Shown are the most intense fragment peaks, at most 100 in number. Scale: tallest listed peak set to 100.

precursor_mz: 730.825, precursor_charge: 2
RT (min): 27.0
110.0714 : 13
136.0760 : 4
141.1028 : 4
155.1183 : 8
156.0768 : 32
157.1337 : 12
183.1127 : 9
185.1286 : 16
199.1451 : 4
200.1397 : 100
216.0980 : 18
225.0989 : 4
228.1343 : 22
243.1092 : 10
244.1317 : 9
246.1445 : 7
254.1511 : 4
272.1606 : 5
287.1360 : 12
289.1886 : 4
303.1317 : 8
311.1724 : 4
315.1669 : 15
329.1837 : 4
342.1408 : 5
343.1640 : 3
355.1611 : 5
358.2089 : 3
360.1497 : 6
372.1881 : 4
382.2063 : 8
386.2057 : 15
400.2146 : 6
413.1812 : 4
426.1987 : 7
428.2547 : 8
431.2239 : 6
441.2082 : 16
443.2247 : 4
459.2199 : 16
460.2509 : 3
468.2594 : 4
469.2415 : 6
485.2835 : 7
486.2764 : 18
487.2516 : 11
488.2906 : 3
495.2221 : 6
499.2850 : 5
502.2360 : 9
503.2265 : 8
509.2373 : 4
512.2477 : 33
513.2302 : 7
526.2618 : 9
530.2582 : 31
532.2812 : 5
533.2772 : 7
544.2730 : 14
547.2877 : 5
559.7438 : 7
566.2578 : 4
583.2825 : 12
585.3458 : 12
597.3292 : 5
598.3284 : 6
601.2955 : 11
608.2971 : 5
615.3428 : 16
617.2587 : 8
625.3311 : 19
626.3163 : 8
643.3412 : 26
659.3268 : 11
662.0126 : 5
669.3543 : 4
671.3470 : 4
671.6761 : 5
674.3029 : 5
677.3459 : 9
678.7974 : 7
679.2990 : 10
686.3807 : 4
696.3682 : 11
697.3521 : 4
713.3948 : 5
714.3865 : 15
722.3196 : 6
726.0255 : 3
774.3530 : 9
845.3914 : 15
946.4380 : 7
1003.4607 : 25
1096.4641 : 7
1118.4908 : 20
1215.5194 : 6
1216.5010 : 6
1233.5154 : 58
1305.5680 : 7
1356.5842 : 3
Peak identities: y1 (156.0768); y2 (243.1092); y4 (503.2265); y5 (659.3268); y6 (774.3530); y7 (845.3914); y8 (946.4380); y9 (1003.4607); y9^2 (502.2360); y10 (1118.4908); y10^2 (559.7438); y11 (1233.5154); y11^2 (617.2587); b2 (228.1343); b3 (343.1640); b12 (1305.5680); y2-18 (225.0989); a2 (200.1397); a3 (315.1669); imm. H (110.0714); imm. Y (136.0760)
Interpretation: NIDDGTADRPYSH
Confidence: near certain
Modifications: none; Elemental formula: C60H89N19O24; Theoretical neutral mass: 1459.6328 Da; Intensity explained: 37%; Cleavages seen: 10 of 12; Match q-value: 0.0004; Species: Danio rerio; Observed mass: 1459.635 Da; Termini: one end was not made by the enzyme

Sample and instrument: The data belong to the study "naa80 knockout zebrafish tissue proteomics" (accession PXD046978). Species: Danio rerio. Recorded for this sample: material: gut; genotype: wild type. Proteolysis was carried out with trypsin. For these measurements the instrument was Orbitrap Exploris 480 and fragmentation was done by HCD.